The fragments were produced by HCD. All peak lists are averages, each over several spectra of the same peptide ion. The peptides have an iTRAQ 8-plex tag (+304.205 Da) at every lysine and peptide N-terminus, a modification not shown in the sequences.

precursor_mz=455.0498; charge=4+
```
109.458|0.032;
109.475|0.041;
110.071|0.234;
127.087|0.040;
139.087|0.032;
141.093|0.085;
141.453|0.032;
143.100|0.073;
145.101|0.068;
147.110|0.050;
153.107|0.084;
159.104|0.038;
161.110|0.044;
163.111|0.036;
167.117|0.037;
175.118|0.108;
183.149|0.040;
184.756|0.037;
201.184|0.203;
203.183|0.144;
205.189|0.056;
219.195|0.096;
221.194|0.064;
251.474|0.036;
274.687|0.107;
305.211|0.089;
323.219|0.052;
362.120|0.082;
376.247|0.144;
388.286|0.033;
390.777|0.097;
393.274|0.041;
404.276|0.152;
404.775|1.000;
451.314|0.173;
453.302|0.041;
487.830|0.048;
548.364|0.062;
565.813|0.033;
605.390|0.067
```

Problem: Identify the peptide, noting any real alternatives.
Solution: {"AKPPPIGPK": "confident"}

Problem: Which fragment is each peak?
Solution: b2++ (404.775), y1 (451.314), b1 (376.247), y2++ (274.687), intact tag (305.211), y3 (605.390), y2 (548.364), b3++ (453.302)